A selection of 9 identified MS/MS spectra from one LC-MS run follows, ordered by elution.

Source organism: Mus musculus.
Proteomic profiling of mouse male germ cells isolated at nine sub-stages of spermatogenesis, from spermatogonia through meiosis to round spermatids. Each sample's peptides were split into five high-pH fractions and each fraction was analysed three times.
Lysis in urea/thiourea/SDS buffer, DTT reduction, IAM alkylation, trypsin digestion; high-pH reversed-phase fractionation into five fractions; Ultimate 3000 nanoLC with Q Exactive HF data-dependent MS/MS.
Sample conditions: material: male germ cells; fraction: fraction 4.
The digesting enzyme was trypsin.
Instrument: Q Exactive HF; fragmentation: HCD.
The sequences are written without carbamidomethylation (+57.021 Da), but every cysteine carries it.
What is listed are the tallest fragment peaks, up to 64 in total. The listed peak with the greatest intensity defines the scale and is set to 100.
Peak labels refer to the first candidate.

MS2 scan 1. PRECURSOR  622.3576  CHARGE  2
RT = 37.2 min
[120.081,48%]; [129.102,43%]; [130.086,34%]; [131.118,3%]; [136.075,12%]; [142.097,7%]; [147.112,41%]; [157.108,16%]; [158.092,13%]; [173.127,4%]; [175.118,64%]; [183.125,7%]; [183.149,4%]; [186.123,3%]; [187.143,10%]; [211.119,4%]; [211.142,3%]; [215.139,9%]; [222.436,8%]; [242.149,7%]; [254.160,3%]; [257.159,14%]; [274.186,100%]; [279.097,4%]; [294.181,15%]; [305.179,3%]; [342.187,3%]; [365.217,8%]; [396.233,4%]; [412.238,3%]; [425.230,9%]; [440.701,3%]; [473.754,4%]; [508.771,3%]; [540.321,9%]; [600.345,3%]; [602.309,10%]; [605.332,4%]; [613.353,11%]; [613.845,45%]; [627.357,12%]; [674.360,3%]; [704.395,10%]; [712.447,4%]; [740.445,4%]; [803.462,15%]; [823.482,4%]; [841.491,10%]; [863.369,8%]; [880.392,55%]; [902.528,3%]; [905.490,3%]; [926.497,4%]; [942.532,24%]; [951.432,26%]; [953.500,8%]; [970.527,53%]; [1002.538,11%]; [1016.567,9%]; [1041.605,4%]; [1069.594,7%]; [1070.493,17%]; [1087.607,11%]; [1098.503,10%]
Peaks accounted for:
ion	m/z
y1	175.118
y2	274.186
y6	704.395
y7	803.462
y8	902.528
y9	1016.567
y10	1087.607
b3	342.187
b5	540.321
b6	627.357
b7	740.445
b8	841.491
b9	970.527
b10	1069.594
y1-H2O	157.108
y1-NH3	158.092
y2-NH3	257.159
b2-NH3	211.119
b6-H2O++	305.179
b8-H2O	823.482
b8-H2O++	412.238
b9-NH3	953.500
a7	712.447
a9	942.532
a10	1041.605
parent-H2O++	613.353
parent-NH3++	613.845
internal-LT-CO	187.143
internal-LT	215.139
Top candidate: RANVVSLTEVR (0.99)
Monoisotopic mass: 1242.7044 Da
Order not fixed by the main ion series: none

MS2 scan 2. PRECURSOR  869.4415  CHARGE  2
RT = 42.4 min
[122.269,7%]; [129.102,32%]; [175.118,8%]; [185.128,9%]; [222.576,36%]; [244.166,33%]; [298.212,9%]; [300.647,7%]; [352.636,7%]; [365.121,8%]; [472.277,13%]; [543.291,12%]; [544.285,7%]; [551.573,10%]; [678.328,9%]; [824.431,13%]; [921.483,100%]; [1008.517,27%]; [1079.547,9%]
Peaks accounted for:
ion	m/z
y2	244.166
y5	543.291
y8	824.431
y9	921.483
y10	1008.517
y11	1079.547
b2	185.128
y1-H2O	129.102
Top candidate: ALSSGGSVASPPPSPAMPK (0.90)
Monoisotopic mass: 1736.8767 Da
Order not fixed by the main ion series: A1-L2, S3-V8, P12-S14, P15-M17, P18-K19

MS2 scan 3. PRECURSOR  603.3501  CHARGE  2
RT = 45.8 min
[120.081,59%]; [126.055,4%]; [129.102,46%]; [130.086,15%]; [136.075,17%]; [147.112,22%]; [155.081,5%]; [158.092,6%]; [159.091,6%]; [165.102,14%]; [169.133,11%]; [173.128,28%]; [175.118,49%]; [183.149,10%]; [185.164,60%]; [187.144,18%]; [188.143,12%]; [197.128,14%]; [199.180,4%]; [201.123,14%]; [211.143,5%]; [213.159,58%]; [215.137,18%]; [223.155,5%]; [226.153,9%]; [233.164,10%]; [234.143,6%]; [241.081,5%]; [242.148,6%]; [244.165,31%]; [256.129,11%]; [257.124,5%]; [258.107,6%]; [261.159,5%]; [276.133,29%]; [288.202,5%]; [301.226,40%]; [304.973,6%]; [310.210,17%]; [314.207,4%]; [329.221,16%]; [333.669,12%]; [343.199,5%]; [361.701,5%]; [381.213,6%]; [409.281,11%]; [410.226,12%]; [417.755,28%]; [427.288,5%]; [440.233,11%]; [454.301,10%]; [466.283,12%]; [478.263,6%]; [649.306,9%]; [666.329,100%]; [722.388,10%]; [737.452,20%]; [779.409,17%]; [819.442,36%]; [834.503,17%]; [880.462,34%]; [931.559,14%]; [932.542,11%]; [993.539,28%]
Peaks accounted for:
ion	m/z
y1	175.118
y3	440.233
y5	666.329
y5++	333.669
y6	779.409
y7	880.462
y8	993.539
b2	213.159
b4	427.288
y1-NH3	158.092
y5-NH3	649.306
b4-H2O	409.281
a2	185.164
Top candidate: VLLTLPEQHR (0.99)
Monoisotopic mass: 1204.6928 Da
Order not fixed by the main ion series: V1-L2, P6-E7, Q8-H9

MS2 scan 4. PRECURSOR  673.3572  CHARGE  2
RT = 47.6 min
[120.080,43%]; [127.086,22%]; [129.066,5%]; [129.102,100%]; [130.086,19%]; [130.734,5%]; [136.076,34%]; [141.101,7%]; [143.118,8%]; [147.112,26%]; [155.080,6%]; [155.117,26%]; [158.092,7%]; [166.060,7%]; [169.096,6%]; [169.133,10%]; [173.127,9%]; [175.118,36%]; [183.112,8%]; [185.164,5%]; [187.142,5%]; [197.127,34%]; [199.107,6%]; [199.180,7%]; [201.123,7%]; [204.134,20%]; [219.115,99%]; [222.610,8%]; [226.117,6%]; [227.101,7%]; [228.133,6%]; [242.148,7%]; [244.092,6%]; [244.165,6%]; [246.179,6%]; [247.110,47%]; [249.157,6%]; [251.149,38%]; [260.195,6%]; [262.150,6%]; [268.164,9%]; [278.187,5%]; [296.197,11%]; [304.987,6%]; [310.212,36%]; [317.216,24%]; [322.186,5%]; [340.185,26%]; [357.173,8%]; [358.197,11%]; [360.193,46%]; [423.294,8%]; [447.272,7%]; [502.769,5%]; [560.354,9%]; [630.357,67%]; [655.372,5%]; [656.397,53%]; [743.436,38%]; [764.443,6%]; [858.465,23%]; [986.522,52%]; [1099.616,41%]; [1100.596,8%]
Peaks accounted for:
ion	m/z
y1	175.118
y2	262.150
y6	630.357
y7	743.436
y8	858.465
y9	986.522
y10	1099.616
b2	247.110
b3	360.193
y1-NH3	158.092
b2-CH4SO	183.112
b3-CH4SO	296.197
a2	219.115
internal-PAV	268.164
internal-IQD	357.173
Top candidate: M[+15.9949]VIQDIPAVTSR (0.99)
Monoisotopic mass: 1344.7071 Da
Order not fixed by the main ion series: M1-V2, P7-T10

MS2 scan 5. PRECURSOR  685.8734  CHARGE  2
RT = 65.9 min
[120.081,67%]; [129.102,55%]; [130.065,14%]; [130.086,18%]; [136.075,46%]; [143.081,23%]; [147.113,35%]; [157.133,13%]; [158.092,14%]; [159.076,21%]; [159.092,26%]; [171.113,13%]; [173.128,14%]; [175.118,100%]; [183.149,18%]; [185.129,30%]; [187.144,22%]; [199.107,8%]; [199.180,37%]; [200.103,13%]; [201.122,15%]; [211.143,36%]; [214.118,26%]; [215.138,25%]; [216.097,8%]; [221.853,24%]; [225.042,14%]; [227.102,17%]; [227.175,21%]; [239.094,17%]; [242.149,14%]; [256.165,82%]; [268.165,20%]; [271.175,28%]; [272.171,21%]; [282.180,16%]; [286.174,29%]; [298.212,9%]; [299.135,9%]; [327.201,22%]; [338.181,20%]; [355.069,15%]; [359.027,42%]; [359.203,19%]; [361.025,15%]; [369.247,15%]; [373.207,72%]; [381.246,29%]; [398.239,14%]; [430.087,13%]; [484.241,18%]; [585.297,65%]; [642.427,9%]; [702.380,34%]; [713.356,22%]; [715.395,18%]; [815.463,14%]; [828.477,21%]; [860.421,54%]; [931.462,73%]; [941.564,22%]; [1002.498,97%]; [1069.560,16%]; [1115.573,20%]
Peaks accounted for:
ion	m/z
y1	175.118
y2	272.171
y3	359.203
y5	585.297
y6	713.356
y7	860.421
y8	931.462
y9	1002.498
y10	1115.573
b2	143.081
b3	256.165
b4	369.247
y1-NH3	158.092
internal-ALL	298.212
F immonium	120.081
Top candidate: AALLAAFQPESPR (0.99)
Monoisotopic mass: 1369.7354 Da
Order not fixed by the main ion series: P9-E10

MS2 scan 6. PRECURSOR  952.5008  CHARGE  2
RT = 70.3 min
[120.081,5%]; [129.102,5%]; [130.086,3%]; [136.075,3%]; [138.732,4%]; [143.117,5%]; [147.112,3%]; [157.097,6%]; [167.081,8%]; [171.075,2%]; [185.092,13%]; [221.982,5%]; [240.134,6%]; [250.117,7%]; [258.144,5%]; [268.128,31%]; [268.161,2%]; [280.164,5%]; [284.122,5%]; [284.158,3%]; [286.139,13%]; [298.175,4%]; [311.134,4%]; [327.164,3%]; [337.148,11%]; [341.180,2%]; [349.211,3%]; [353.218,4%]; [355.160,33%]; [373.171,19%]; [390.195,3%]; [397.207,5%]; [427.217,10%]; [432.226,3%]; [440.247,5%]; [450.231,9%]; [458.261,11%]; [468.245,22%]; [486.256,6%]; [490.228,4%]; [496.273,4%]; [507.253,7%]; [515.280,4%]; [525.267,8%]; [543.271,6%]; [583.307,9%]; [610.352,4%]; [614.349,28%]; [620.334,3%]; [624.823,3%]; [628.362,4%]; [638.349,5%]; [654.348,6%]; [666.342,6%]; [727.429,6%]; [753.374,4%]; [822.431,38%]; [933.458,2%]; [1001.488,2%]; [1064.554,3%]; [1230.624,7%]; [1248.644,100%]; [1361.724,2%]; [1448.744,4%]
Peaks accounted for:
ion	m/z
y1	147.112
y3	349.211
y4	496.273
y5	583.307
y6	654.348
y8	822.431
y10	1064.554
y12	1248.644
y12++	624.823
y13	1361.724
y14	1448.744
b3	268.161
b6	543.271
y1-H2O	129.102
y1-NH3	130.086
y9-H2O	933.458
y12-H2O	1230.624
b6-H2O	525.267
b7-H2O	638.349
a2	143.117
a6	515.280
internal-PAA	240.134
internal-PST-H2O	268.128
internal-IPS-H2O	280.164
internal-PST	286.139
internal-IPS	298.175
internal-PAAS	327.164
internal-PSTS	373.171
internal-PSLE	427.217
internal-PSTSI	486.256
F immonium	120.081
Top candidate: GIPSTSIPSLEPAASFTTK (0.99)
Monoisotopic mass: 1902.9939 Da
Order not fixed by the main ion series: G1-P3, S4-T5, P8-S9, L10-E11, P12-A13

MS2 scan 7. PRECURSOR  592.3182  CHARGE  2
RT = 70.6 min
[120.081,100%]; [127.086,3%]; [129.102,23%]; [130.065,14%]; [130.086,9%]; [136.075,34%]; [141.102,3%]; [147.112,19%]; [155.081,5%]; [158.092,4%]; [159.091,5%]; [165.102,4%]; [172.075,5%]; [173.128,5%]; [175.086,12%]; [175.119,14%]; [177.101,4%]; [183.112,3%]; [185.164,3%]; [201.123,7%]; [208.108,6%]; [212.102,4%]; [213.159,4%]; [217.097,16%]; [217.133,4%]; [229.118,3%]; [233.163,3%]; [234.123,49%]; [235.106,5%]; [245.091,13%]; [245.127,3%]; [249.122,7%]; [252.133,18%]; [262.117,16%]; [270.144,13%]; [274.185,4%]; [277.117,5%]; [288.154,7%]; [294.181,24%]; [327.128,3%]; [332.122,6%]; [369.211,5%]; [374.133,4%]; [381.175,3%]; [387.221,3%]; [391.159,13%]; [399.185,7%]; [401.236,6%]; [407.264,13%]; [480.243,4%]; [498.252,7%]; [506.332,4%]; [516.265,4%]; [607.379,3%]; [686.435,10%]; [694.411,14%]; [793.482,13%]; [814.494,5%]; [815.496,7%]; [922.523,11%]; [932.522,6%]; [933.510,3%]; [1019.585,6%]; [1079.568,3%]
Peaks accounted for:
ion	m/z
y1	147.112
y2	294.181
y3	407.264
y4	506.332
y5	607.379
y6	694.411
y7	793.482
y8	922.523
b2	262.117
b3	391.159
y1-H2O	129.102
y1-NH3	130.086
b2-NH3	245.091
b3-NH3	374.133
a2	234.123
internal-TV-CO	173.128
internal-TV-H2O	183.112
internal-VI-CO	185.164
internal-TV	201.123
internal-VI	213.159
internal-EV	229.118
internal-FE-CO	249.122
internal-VST-H2O	270.144
internal-FE	277.117
internal-VST	288.154
internal-VSTV	387.221
internal-STVI	401.236
F immonium	120.081
Top candidate: NFEVSTVIFK (0.99)
Monoisotopic mass: 1182.6285 Da
Order not fixed by the main ion series: N1-F2

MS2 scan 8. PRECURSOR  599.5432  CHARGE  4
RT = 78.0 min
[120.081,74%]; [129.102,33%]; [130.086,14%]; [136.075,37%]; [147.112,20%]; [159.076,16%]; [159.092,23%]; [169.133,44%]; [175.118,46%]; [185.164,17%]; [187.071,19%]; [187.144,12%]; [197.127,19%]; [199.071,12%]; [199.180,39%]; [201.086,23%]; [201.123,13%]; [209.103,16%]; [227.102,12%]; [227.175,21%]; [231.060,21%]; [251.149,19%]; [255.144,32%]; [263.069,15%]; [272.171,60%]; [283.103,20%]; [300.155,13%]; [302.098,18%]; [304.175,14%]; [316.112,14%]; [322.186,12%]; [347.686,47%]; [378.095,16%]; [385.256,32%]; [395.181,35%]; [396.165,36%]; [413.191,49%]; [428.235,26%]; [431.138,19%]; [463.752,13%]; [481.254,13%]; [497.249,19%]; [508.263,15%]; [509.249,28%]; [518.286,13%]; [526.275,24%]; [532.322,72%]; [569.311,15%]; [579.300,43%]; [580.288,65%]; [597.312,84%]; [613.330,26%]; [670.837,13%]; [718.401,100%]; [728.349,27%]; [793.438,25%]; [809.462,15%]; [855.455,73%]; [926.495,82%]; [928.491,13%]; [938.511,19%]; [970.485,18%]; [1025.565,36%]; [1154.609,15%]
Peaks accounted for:
ion	m/z
y1	175.118
y2	272.171
y3	385.256
y4	532.322
y5	718.401
y6	855.455
y6++	428.235
y7	926.495
y7++	463.752
y8	1025.565
y9	1154.609
y10++	613.330
y11++	670.837
y12++	728.349
b3	413.191
b4	526.275
b5	597.312
b6++	347.686
b7	793.438
y2-NH3	255.144
b3-H2O	395.181
b3-NH3	396.165
b4-H2O	508.263
b4-NH3	509.249
b5-H2O	579.300
b5-NH3	580.288
internal-DA-CO	159.076
internal-PV-CO	169.133
internal-DA	187.071
internal-PV	197.127
internal-AE	201.086
internal-AH	209.103
internal-DD	231.060
internal-HL	251.149
internal-M[+15.9949]D	263.069
internal-AEV	300.155
internal-DDA	302.098
internal-DAE	316.112
internal-HLA	322.186
internal-M[+15.9949]DD	378.095
internal-DDAE	431.138
F immonium	120.081
W immonium	159.092
Top candidate: QFHLAPVM[+15.9949]DDAEVAHWFLPR (0.99)
Monoisotopic mass: 2394.1579 Da
Order not fixed by the main ion series: Q1-H3

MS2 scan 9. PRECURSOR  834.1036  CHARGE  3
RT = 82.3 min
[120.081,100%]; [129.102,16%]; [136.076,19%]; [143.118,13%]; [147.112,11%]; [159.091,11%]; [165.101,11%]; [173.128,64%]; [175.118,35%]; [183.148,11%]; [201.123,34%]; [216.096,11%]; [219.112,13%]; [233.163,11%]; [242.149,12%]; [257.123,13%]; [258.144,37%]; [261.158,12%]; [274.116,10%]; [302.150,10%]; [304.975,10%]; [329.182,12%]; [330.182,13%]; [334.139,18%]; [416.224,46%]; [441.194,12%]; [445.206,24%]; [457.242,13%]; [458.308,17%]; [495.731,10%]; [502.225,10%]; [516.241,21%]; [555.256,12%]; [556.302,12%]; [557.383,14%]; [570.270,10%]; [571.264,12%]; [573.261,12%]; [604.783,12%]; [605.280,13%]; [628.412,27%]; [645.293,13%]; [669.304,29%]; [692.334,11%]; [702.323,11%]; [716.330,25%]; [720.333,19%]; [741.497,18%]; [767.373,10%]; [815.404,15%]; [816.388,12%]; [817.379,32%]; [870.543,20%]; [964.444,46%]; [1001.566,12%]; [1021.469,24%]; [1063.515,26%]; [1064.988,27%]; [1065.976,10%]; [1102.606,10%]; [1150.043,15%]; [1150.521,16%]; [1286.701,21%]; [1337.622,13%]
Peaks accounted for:
ion	m/z
y1	175.118
y4	458.308
y5	557.383
y6	628.412
y7	741.497
y8	870.543
y9	1001.566
y12	1286.701
b2	201.123
b3	329.182
b4	457.242
b5	556.302
a2	173.128
internal-AVA	242.149
Top candidate: SIQQVLQSQDSPSTMELAVAVLR (0.99)
Monoisotopic mass: 2499.3003 Da
Order not fixed by the main ion series: S1-I2, L6-S11, P12-T14, A20-L22